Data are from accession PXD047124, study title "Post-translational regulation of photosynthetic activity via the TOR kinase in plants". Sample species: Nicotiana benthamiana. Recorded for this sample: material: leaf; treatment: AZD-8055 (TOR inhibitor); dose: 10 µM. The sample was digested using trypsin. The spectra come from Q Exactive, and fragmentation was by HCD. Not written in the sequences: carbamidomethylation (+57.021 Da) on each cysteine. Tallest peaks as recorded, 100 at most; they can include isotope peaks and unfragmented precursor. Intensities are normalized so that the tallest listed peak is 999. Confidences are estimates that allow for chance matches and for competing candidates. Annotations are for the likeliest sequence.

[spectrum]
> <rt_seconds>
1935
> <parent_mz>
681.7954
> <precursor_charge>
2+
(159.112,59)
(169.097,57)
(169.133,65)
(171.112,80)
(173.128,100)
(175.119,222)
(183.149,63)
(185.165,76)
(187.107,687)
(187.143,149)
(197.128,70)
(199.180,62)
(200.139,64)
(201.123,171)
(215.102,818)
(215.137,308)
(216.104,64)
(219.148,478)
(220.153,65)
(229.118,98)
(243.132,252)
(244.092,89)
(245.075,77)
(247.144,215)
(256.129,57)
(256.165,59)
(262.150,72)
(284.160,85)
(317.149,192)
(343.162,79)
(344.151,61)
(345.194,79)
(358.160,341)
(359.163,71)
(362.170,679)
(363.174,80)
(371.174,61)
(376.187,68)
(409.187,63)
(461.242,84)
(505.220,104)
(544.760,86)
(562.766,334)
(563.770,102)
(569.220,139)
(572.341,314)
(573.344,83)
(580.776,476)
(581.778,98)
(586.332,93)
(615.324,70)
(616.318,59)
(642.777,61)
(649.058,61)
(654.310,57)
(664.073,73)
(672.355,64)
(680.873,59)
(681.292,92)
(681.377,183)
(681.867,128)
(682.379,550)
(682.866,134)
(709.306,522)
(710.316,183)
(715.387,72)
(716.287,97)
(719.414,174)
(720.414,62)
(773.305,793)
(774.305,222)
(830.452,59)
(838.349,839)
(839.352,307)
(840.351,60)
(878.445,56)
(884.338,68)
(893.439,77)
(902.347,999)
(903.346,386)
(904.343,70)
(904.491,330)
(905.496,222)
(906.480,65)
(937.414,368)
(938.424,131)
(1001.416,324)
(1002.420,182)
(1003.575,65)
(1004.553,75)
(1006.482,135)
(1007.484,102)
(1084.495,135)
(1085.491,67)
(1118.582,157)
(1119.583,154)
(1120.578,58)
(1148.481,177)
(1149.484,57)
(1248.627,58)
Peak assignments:
| m/z | ion |
|---|---|
| 175.119 | y(1) |
| 262.150 | y(2) |
| 409.187 | y(3) |
| 569.220 | y(4) |
| 716.287 | y(5) |
| 773.305 | y(6) |
| 902.347 | y(7) |
| 1001.416 | y(8) |
| 1148.481 | y(9) |
| 215.102 | b(2) |
| 362.170 | b(3) |
| 461.242 | b(4) |
| 505.220 | y(4)-CH4SO |
| 709.306 | y(6)-CH4SO |
| 838.349 | y(7)-CH4SO |
| 884.338 | y(7)-H2O |
| 937.414 | y(8)-CH4SO |
| 187.107 | a(2) |
| 376.187 | internal FVE |
| 216.104 | b(2) iso1 |
| 363.174 | b(3) iso1 |
| 710.316 | y(6)-CH4SO iso1 |
| 774.305 | y(6) iso1 |
| 839.352 | y(7)-CH4SO iso1 |
| 840.351 | y(7)-CH4SO iso2 |
| 903.346 | y(7) iso1 |
| 904.343 | y(7) iso2 |
| 938.424 | y(8)-CH4SO iso1 |
| 1002.420 | y(8) iso1 |
| 1149.484 | y(9) iso1 |
Likeliest peptide: DVFVEGFCM[+15.9949]SR [99%]
Chemical formula: C58H87N15O19S2
Monoisotopic mass: 1361.5744 Da
Precursor mass error: +1.3 ppm
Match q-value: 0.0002
Source protein: Protein EXORDIUM-like 2 (LOC104213159, A0A1U7V7E4)
Residues: 147-157
Order not shown by the fragments: D1-V2
Likely also present: IEDVGQFPSLGAK (2+, m/z 680.86): b(2) 243.132, b(3) 358.160, y(6) 572.341, y(9) 904.491, y(11) 1118.582